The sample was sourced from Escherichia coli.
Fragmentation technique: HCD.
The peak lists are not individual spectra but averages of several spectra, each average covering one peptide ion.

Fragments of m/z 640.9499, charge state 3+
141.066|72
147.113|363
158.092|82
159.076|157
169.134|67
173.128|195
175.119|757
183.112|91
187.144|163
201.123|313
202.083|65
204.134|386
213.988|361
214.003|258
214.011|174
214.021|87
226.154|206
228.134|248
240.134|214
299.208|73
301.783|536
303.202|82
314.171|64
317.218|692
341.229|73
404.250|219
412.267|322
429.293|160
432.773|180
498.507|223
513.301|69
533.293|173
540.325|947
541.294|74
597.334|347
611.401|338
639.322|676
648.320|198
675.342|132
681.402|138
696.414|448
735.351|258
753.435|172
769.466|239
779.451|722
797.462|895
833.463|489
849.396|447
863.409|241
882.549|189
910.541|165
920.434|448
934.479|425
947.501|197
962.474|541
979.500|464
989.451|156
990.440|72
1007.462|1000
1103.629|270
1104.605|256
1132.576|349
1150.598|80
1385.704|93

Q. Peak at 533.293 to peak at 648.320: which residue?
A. A gap of 115.027 fits aspartate (D), residue mass 115.027.

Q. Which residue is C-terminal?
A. Residue: lysine (K).

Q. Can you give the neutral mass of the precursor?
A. That works out to 1919.828 Da: (m/z − 1.00728) × 3.

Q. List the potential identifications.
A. AIAQVGT[+79.9663]IS[+79.9663]ANSDETVGK
Chance of being right: 0.99
Alternative assignments: none

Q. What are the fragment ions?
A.
920.434  y9
849.396  y8
204.134  y2
147.113  y1
735.351  y7
404.250  y4
648.320  y6
533.293  y5
989.451  y10-H3PO4
303.202  y3
990.440  y10-H3PO4 iso1

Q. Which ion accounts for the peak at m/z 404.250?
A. That peak, m/z 404.250, is y4: the last 4 residues (TVGK), charge 1+.

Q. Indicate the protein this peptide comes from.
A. Chaperonin GroEL (groEL, P0A6F5), residues 143 to 160.

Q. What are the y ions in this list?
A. y1, y2, y3, y4, y5, y6, y7, y8 and y9.